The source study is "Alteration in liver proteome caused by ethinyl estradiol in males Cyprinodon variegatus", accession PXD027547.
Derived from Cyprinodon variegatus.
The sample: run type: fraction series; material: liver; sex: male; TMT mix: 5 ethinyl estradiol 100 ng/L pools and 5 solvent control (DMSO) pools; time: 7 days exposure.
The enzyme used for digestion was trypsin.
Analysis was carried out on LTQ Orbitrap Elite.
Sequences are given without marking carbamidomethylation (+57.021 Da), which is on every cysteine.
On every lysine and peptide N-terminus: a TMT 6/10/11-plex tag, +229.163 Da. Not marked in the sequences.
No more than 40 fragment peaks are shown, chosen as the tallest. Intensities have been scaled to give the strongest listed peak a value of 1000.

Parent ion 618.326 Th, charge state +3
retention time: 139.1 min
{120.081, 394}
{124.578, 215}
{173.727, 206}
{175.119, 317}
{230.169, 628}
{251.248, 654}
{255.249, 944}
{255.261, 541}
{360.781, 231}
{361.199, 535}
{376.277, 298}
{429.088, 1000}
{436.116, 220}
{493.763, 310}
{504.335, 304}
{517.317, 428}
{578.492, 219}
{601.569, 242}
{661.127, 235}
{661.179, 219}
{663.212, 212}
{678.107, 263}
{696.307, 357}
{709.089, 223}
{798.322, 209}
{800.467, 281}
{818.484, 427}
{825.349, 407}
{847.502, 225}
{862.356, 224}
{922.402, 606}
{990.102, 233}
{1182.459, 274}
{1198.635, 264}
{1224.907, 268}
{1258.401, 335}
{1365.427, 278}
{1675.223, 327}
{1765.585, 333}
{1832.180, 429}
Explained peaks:
ion	m/z
y1	175.12
intact tag	230.17
y2	361.20
b3	517.32
y5	696.31
b6-H2O	800.47
b6	818.48
y6	825.35
y7	922.40
Possible peptides:
* SVTTISIPEGYDWR 0.99
Modifications: only the fixed ones
Elemental formula: C81[13C]4H130N19[15N]O26
Bonds covered: 7 of 13
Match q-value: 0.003
Protein's organism: Cyprinodon variegatus
Measured neutral mass: 1851.956 Da
Stretches of unproven order: S1-T3, T4-S6, G10-D12